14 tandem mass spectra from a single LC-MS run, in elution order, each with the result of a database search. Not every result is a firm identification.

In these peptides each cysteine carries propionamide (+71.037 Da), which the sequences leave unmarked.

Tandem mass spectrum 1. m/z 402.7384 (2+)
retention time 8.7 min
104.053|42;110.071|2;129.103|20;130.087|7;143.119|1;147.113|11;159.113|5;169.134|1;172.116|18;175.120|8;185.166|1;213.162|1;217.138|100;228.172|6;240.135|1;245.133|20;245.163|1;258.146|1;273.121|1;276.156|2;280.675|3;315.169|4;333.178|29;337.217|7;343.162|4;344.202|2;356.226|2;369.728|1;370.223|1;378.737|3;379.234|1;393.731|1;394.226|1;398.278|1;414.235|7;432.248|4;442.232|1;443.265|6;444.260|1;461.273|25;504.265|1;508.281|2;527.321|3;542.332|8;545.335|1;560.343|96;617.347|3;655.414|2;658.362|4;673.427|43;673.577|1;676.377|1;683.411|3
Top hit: MIVKGEK, near certain
PTMs: none
Peak labels: 104.053 is imm(M), 129.103 is y1-18, 130.087 is y1-17, 147.113 is y1, 185.166 is int(IV-28), 213.162 is int(IV), 217.138 is a2, 228.172 is int(VK), 245.133 is b2, 258.146 is y2-18, 276.156 is y2, 280.675 is y5^2, 315.169 is y3-18, 333.178 is y3, 337.217 is y6^2, 344.202 is b3, 393.731 is p-18^2, 394.226 is p-17^2, 398.278 is int(IVKG), 414.235 is int(VKGE), 443.265 is y4-18, 461.273 is y4, 542.332 is y5-18, 560.343 is y5, 655.414 is y6-18, 658.362 is b6, 673.427 is y6

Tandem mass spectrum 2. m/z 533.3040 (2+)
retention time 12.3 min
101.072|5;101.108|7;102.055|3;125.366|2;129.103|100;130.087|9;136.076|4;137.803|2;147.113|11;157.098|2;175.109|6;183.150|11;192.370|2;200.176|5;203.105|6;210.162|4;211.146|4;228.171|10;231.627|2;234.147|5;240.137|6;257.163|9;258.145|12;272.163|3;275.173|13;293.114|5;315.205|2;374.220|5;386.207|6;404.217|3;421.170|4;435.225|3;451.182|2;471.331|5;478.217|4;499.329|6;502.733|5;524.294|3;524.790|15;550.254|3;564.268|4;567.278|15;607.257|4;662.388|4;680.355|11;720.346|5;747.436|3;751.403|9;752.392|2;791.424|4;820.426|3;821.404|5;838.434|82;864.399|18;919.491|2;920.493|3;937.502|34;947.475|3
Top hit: KVSAIYEQK, near certain
PTMs: none
Peak labels: 101.072 is imm(Q), 101.108 is a1, 102.055 is imm(E), 129.103 is y1-18, 130.087 is y1-17, 136.076 is imm(Y), 147.113 is y1, 200.176 is a2, 210.162 is b2-18, 211.146 is b2-17, 228.171 is b2, 257.163 is y2-18, 258.145 is y2-17, 272.163 is int(SAI), 275.173 is y2, 293.114 is int(YE), 315.205 is b3, 386.207 is y3-18, 404.217 is y3, 421.170 is int(YEQ), 435.225 is int(SAIY), 471.331 is a5, 499.329 is b5, 524.294 is p-18^2, 524.790 is p-17^2, 550.254 is y4-17, 567.278 is y4, 662.388 is b6, 680.355 is y5, 751.403 is y6, 791.424 is b7, 820.426 is y7-18, 821.404 is y7-17, 838.434 is y7, 919.491 is b8, 937.502 is y8

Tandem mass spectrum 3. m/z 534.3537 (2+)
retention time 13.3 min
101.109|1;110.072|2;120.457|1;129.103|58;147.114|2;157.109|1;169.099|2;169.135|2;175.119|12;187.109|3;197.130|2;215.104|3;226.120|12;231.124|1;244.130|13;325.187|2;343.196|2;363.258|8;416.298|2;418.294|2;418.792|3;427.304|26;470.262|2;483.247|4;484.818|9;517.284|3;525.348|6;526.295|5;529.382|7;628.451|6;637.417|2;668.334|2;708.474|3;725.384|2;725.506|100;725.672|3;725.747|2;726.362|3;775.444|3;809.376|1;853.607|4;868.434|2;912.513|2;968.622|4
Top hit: VDKPVLLKR, near certain
PTMs: none
Peak labels: 101.109 is imm(K), 157.109 is y1-18, 169.135 is int(PV-28), 175.119 is y1, 187.109 is a2, 197.130 is int(PV), 215.104 is b2, 244.130 is int(DK), 325.187 is b3-18, 343.196 is b3, 363.258 is y6^2, 416.298 is y3, 418.792 is y7-17^2, 427.304 is y7^2, 484.818 is y8^2, 525.348 is p-18^2, 529.382 is y4, 628.451 is y5, 708.474 is y6-17, 725.506 is y6, 853.607 is y7, 968.622 is y8

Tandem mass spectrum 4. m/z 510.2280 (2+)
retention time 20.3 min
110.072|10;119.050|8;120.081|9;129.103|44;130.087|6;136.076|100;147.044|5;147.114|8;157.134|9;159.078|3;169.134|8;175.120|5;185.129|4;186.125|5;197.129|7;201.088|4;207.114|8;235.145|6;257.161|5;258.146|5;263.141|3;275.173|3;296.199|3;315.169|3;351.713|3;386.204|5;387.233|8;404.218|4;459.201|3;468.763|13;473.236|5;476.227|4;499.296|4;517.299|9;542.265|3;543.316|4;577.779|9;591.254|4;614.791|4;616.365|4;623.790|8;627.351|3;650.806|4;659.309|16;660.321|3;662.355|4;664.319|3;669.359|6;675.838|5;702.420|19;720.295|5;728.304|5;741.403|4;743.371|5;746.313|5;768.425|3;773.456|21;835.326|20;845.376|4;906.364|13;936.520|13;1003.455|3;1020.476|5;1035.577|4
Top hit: LADEDWDR, very likely
PTMs: none
Peak labels: 157.134 is a2, 175.120 is y1, 185.129 is b2, 459.201 is y3-17, 476.227 is y3, 591.254 is y4, 720.295 is y5, 835.326 is y6, 906.364 is y7

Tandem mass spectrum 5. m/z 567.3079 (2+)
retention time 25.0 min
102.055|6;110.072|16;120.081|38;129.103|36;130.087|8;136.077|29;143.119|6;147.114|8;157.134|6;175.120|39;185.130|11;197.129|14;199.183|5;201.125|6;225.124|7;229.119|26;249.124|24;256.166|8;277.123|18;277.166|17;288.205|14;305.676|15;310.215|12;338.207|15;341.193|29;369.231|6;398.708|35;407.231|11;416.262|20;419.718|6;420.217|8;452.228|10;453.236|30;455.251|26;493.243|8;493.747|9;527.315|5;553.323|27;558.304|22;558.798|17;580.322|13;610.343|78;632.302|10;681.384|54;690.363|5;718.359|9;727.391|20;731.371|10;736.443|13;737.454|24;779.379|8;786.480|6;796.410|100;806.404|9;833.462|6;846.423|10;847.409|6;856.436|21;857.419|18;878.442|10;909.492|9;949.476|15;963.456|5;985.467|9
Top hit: (pyro)-QLIDAGHQLR, near certain
PTMs: cyclisation to pyroglutamate on the N-terminus
Peak labels: 110.072 is imm(H), 175.120 is y1, 197.129 is a2, 201.125 is int(ID-28), 225.124 is b2, 229.119 is int(ID), 288.205 is y2, 305.676 is y5^2, 310.215 is a3, 338.207 is b3, 341.193 is y6^2, 398.708 is y7^2, 416.262 is y3, 453.236 is b4, 455.251 is y8^2, 553.323 is y4, 558.304 is p-18^2, 558.798 is p-17^2, 610.343 is y5, 681.384 is y6, 690.363 is a7, 718.359 is b7, 779.379 is y7-17, 796.410 is y7, 909.492 is y8

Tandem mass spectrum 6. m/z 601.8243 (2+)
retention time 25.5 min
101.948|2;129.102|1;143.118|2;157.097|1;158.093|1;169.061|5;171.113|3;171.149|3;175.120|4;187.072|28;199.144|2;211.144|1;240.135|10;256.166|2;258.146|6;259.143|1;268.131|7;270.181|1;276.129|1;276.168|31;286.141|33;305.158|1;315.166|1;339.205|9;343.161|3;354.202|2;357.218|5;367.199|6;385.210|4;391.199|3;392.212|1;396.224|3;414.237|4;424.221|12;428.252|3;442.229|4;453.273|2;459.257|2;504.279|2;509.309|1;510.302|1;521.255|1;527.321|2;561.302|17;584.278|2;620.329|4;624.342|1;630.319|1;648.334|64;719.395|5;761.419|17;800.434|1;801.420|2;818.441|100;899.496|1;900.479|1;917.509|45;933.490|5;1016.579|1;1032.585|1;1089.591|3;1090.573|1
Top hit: EGVVGISGIDTR, near certain
PTMs: none
Peak labels: 129.102 is int(GV-28), 143.118 is int(GI-28), 157.097 is int(GV), 158.093 is y1-17, 169.061 is b2-18, 171.113 is int(GI), 171.149 is int(VV-28), 175.120 is y1, 187.072 is b2, 199.144 is int(VV), 256.166 is int(GVV), 258.146 is a3, 259.143 is y2-17, 268.131 is b3-18, 270.181 is int(VGI), 276.168 is y2, 286.141 is b3, 315.166 is int(GISG), 357.218 is a4, 367.199 is b4-18, 385.210 is b4, 391.199 is y3, 414.237 is a5, 424.221 is b5-18, 442.229 is b5, 459.257 is y9^2, 504.279 is y4, 561.302 is y5, 624.342 is b7-18, 630.319 is y6-18, 648.334 is y6, 761.419 is y7, 800.434 is y8-18, 801.420 is y8-17, 818.441 is y8, 899.496 is y9-18, 900.479 is y9-17, 917.509 is y9, 1016.579 is y10

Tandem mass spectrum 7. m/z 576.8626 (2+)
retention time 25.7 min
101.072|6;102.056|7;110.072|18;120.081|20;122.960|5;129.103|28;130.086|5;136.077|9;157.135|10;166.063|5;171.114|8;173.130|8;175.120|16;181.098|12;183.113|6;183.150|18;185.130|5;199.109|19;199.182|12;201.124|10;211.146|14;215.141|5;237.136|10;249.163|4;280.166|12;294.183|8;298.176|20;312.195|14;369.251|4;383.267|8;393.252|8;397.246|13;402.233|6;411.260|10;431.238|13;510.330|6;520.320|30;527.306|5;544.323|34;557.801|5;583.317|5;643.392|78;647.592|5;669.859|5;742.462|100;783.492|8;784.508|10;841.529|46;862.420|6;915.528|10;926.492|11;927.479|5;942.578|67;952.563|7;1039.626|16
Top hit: LPTVVVIQQR, near certain
PTMs: none
Peak labels: 101.072 is imm(Q), 171.114 is int(PT-28), 173.130 is int(TV-28), 175.120 is y1, 181.098 is int(PT-18), 183.113 is int(TV-18), 183.150 is a2, 199.109 is int(PT), 201.124 is int(TV), 211.146 is b2, 280.166 is int(PTV-18), 294.183 is b3-18, 298.176 is int(PTV), 312.195 is b3, 383.267 is a4, 393.252 is b4-18, 397.246 is int(PTVV), 411.260 is b4, 431.238 is y3, 510.330 is b5, 520.320 is y9^2, 544.323 is y4, 643.392 is y5, 742.462 is y6, 841.529 is y7, 942.578 is y8, 1039.626 is y9

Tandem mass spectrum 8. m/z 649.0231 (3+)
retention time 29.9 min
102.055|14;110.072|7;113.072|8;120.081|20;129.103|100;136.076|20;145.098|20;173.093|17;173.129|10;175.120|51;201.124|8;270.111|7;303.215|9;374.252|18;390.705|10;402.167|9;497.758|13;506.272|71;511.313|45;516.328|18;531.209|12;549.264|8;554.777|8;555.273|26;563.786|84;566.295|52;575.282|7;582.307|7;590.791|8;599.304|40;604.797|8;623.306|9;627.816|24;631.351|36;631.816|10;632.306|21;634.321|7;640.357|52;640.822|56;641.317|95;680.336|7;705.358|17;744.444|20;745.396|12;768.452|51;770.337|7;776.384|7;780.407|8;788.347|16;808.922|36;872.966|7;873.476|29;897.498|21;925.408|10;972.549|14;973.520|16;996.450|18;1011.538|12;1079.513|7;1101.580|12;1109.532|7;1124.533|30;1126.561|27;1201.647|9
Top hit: SLKPGDFVEVELDGGRVK, near certain
PTMs: none
Peak labels: 102.055 is imm(E), 120.081 is imm(F), 129.103 is y1-18, 173.129 is a2, 201.124 is b2, 516.328 is y5, 631.351 is y6, 744.444 is y7, 745.396 is b7, 808.922 is y15^2, 872.966 is y16^2, 873.476 is y8, 972.549 is y9, 1101.580 is y10

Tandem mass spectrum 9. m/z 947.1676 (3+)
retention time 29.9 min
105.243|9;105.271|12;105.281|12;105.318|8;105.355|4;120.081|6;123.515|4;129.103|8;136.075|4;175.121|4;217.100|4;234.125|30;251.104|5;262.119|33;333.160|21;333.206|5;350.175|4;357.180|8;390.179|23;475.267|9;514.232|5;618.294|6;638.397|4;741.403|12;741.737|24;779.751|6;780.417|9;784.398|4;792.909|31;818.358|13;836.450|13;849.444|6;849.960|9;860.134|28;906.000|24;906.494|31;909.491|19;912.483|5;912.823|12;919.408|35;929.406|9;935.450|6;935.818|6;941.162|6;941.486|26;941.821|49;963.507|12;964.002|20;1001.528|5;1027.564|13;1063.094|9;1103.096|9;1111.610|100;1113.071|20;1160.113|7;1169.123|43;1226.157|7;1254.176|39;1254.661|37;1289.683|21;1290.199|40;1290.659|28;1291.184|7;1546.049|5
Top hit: NFAGIDPAKDLIPVRPTQHYSMGGVR, very likely
PTMs: none
Peak labels: 120.081 is imm(F), 136.075 is imm(Y), 175.121 is y1, 234.125 is a2, 251.104 is int(YS), 262.119 is b2, 333.160 is b3, 357.180 is int(AGID), 390.179 is b4, 618.294 is b6, 638.397 is int(PAKDLI), 784.398 is y14-17^2, 792.909 is y14^2, 836.450 is y23^3, 849.444 is y15^2, 860.134 is y24^3, 906.000 is y16^2, 906.494 is y16^2 M+1, 941.162 is p-18^3, 941.486 is p-17^3, 941.821 is p-17^3 M+1, 963.507 is y17^2, 964.002 is y17^2 M+1, 1027.564 is y18^2, 1063.094 is y19^2, 1103.096 is y20-17^2, 1111.610 is y20^2, 1160.113 is y21-18^2, 1169.123 is y21^2, 1254.176 is y23^2, 1289.683 is y24^2

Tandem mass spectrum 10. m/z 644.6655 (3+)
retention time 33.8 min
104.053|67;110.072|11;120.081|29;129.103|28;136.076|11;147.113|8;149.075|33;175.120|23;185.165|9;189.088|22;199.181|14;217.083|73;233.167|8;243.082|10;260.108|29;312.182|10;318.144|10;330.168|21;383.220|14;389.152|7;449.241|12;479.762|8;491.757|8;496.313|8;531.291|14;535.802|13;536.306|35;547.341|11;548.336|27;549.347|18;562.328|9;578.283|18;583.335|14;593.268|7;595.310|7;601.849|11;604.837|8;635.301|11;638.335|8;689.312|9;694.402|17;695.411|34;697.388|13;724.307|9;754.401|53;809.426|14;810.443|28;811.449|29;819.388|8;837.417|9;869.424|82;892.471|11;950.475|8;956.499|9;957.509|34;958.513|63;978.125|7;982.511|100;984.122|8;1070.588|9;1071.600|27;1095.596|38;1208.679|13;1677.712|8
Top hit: MQESTFLILDGNSLAHR, near certain
PTMs: none
Peak labels: 104.053 is imm(M), 110.072 is imm(H), 120.081 is imm(F), 175.120 is y1, 189.088 is int(ST), 217.083 is int(ES), 243.082 is b2-17, 260.108 is b2, 312.182 is y2, 383.220 is y3, 389.152 is b3, 449.241 is int(STFL), 491.757 is y9^2, 583.335 is y5, 604.837 is y11^2, 697.388 is y6, 724.307 is b6, 754.401 is y7, 819.388 is b7-18, 869.424 is y8, 892.471 is y16-17^2, 950.475 is b8, 982.511 is y9, 1095.596 is y10, 1208.679 is y11

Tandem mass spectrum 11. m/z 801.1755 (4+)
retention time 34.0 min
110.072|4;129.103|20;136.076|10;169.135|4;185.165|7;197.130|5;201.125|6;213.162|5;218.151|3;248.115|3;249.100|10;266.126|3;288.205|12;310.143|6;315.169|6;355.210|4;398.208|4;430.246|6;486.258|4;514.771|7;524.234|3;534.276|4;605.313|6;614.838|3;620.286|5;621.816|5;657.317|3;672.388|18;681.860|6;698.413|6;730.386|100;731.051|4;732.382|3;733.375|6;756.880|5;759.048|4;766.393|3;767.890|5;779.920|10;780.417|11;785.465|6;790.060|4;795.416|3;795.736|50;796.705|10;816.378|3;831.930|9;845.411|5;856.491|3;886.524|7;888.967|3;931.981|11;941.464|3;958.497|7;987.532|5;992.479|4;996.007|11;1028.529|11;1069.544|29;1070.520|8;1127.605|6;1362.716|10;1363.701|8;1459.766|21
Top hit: VLKEDIGTGDVTTNSIVPPDYTTIGFIHAK, very likely
PTMs: none
Peak labels: 110.072 is imm(H), 129.103 is y1-18, 136.076 is imm(Y), 169.135 is int(VP-28), 185.165 is a2, 197.130 is int(VP), 201.125 is y2-17, 213.162 is b2, 218.151 is y2, 310.143 is int(PPD), 315.169 is int(NSI), 355.210 is y3, 486.258 is int(LKED), 514.771 is b10^2, 614.838 is b12^2, 672.388 is y6, 681.860 is y12^2, 698.413 is b6, 730.386 is y13^2, 756.880 is b15-18^2, 779.920 is y14^2, 780.417 is y14^2 M+1, 785.465 is y7, 856.491 is b8, 886.524 is y8, 987.532 is y18^2, 1028.529 is b10, 1127.605 is b11, 1362.716 is y12, 1459.766 is y13

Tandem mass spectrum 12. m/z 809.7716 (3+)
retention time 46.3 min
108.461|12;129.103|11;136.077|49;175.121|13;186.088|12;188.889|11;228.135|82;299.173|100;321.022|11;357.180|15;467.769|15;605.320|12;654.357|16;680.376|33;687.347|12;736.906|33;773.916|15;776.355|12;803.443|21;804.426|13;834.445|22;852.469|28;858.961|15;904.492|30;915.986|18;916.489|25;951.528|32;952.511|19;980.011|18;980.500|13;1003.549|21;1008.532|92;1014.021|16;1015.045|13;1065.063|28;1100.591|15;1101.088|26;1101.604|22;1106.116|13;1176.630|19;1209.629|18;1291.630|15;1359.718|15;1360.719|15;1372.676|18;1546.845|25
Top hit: LNALGGANGIGVVDMVENRLVGMK, very likely
PTMs: none
Peak labels: 129.103 is y1-18, 186.088 is int(GGA), 228.135 is b2, 299.173 is b3, 687.347 is y12-17^2, 773.916 is y14^2, 858.961 is y16^2, 915.986 is y17^2, 916.489 is y17^2 M+1, 980.011 is y19^2, 1008.532 is y20^2, 1065.063 is y21^2, 1100.591 is y22^2, 1101.088 is y22^2 M+1, 1176.630 is y10, 1291.630 is y11

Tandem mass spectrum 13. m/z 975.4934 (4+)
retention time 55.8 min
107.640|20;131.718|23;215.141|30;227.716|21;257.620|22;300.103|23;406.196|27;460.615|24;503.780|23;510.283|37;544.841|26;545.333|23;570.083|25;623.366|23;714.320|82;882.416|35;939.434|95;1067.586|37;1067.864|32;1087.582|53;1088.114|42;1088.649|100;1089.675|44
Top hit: RQEEGNPAGPGPYDYVMMTLVNLYDPGLVVLPTHR, toss-up
Peak labels: 215.141 is int(TL), 406.196 is b7^2, 510.283 is y4, 544.841 is y10^2, 623.366 is y5, 714.320 is b6, 882.416 is b8, 939.434 is b9, 1088.649 is y10

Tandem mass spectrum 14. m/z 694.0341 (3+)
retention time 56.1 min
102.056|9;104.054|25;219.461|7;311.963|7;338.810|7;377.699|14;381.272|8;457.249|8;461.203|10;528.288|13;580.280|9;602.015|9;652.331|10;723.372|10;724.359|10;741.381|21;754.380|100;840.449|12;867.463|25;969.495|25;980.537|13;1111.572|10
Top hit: QALLDEAVEMLIPEAYFK, very likely
PTMs: none
Peak labels: 102.056 is imm(E), 104.054 is imm(M), 377.699 is y6^2, 457.249 is y3, 461.203 is int(PEAY), 528.288 is y4, 652.331 is b6-18, 723.372 is b7-18, 724.359 is b7-17, 741.381 is b7, 754.380 is y6, 840.449 is b8, 867.463 is y7, 969.495 is b9, 980.537 is y8, 1111.572 is y9

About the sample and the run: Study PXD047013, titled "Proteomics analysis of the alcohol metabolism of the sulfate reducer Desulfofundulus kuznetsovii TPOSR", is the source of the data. Source organism: Desulfofundulus sp. TPOSR. Sample conditions: strain: TPOSR (DSM 110707); genome: GCF_011393055.1; material: cells; treatment: lactate (20 mM) as electron donor; time: mid-exponential phase. Protease: trypsin. Data were collected with HCD fragmentation on Orbitrap Exploris 480.